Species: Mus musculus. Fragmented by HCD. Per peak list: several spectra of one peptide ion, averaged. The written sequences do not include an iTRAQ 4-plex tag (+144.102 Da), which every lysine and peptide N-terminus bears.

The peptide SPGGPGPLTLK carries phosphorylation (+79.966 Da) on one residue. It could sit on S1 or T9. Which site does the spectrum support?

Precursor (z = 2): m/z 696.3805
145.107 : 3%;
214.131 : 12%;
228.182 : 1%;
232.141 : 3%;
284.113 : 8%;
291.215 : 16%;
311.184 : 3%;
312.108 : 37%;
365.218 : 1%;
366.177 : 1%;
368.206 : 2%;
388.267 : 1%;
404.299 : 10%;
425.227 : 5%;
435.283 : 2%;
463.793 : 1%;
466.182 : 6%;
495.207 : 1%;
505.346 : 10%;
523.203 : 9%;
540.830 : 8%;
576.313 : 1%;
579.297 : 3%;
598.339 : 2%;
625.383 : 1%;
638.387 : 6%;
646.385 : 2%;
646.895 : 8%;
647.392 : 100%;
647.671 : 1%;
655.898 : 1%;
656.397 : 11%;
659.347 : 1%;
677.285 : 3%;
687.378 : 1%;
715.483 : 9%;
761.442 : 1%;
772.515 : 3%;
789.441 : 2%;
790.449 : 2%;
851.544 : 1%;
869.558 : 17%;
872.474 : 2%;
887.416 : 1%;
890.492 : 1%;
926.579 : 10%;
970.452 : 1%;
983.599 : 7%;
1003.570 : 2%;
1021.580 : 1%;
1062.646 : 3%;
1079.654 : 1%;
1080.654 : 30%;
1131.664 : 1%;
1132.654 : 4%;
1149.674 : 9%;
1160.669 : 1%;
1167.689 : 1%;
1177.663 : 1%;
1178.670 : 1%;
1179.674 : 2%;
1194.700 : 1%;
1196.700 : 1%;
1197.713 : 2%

b1 at 312.108, y7 at 869.558 and y10 at 1080.654 will fit S1 but will not fit T9. The site is S1: S(+79.97)PGGPGPLTLK.

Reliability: 99%
Fragment ions:
  145.11 cleaved tag
  284.11 a1
  291.22 y1
  311.18 b2-H3PO4
  312.11 b1
  365.22 internal PGPL
  366.18 internal PGGPG
  368.21 b3-H3PO4
  404.30 y2
  425.23 b4-H3PO4
  435.28 y7(2+)
  463.79 y8(2+)
  466.18 b3
  495.21 a4
  505.35 y3
  523.20 b4
  540.83 y10(2+)
  579.30 b6-H3PO4
  647.39 precursor-H3PO4(2+)
  687.38 precursor-H2O(2+)
  715.48 y5
  789.44 b8-H3PO4
  851.54 y7-H2O
  869.56 y7
  887.42 b8
  890.49 b9-H3PO4
  926.58 y8
  970.45 b9-H2O
  983.60 y9
  1003.57 b10-H3PO4
  1062.65 y10-H2O
  1080.65 y10